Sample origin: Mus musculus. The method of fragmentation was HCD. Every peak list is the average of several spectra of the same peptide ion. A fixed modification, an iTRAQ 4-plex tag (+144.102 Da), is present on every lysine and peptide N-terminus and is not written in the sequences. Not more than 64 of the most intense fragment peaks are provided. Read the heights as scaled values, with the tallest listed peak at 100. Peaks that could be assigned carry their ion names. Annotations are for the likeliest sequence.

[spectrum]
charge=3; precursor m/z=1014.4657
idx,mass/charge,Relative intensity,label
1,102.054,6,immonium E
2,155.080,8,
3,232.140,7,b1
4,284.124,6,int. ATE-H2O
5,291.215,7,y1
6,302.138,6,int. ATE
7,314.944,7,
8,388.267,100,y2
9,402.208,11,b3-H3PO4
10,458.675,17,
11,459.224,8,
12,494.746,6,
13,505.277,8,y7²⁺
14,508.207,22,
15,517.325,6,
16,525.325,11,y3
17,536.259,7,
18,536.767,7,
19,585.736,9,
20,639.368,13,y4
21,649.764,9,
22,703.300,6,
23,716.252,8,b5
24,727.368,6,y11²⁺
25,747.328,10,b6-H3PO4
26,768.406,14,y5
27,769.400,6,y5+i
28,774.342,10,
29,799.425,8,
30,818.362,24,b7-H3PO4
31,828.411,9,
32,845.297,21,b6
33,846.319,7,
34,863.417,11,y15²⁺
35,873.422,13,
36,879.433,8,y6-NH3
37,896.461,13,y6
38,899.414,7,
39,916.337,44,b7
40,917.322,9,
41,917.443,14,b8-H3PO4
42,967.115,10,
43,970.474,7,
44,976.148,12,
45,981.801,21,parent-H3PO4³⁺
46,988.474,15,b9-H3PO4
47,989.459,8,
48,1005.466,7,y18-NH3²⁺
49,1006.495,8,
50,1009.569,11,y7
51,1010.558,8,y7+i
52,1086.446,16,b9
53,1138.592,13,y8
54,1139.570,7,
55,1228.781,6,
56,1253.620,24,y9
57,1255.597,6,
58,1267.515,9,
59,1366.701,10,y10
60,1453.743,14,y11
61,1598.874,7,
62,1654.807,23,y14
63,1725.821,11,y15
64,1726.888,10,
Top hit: STS(ph)SEEAVATEAGGSSLDELQENHPK, about even; else ST(ph)SSEEAVATEAGGSSLDELQENHPK, less likely; else STSS(ph)EEAVATEAGGSSLDELQENHPK, less likely; else S(ph)TSSEEAVATEAGGSSLDELQENHPK, less likely
Localization is not certain.
Protein's organism: Mus musculus